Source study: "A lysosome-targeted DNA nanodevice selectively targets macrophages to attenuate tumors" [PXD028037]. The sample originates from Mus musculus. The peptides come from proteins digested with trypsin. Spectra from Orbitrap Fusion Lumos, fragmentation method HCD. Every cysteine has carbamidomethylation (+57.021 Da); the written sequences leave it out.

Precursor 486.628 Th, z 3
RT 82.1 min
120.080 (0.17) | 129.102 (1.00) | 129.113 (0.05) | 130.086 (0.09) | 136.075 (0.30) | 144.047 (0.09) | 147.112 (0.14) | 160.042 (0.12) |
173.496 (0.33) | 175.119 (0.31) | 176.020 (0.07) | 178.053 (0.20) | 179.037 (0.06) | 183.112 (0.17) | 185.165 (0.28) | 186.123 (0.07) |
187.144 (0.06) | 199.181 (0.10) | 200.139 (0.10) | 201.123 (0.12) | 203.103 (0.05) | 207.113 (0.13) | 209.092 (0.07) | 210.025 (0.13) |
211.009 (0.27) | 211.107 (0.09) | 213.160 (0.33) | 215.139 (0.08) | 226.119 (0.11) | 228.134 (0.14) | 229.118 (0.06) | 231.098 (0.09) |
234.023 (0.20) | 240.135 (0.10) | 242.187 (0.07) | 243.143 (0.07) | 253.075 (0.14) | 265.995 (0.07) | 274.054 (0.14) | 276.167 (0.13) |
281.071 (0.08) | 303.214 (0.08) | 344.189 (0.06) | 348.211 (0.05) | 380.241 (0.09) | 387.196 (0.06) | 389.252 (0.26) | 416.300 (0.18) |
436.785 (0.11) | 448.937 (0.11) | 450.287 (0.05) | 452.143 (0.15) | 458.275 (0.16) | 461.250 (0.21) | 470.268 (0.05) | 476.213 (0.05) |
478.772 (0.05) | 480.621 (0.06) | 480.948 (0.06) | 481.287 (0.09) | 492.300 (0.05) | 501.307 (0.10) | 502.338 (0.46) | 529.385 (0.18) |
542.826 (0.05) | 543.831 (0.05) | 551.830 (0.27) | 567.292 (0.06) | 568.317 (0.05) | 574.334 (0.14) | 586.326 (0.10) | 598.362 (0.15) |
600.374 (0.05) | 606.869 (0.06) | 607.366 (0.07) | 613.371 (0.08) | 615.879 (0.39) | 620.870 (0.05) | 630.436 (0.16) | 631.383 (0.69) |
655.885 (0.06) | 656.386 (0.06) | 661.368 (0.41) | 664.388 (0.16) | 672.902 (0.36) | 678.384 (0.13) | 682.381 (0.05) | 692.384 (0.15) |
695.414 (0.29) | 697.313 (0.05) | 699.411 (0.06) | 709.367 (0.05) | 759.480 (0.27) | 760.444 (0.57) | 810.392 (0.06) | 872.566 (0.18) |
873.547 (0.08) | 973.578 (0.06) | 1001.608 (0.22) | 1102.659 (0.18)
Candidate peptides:
#1 LNKTELKELLTR, 99%
PTMs: none | Chemical formula: C64H116N18O20 | Monoisotopic mass: 1456.8613 Da | Share of listed intensity explained: 38% | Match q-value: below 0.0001 | Species: Mus musculus | Observed mass: 1456.862 Da
Annotated peaks:
- immonium R, 129.11
- y1, 175.12
- y3-H2O++, 186.12
- a2, 200.14
- b2-NH3, 211.11
- b2, 228.13
- y2, 276.17
- y6++, 380.24
- y3, 389.25
- y7++, 436.79
- y11+++, 448.94
- b8-NH3++, 470.27
- b8++, 478.77
- precursor-H2O+++, 480.62
- precursor-NH3+++, 480.95
- precursor-NH3+++ M+1, 481.29
- y8-H2O++, 492.30
- y8++, 501.31
- y4, 502.34
- y9-H2O++, 542.83
- y9++, 551.83
- b5-H2O, 568.32
- b5, 586.33
- y10-H2O++, 606.87
- y10-NH3++, 607.37
- y5-H2O, 613.37
- y10++, 615.88
- y5, 631.38
- y11-NH3++, 664.39
- y11++, 672.90
- b6-NH3, 682.38
- b6, 699.41
- y6, 759.48
- y7, 872.57
- y8, 1001.61
- y9, 1102.66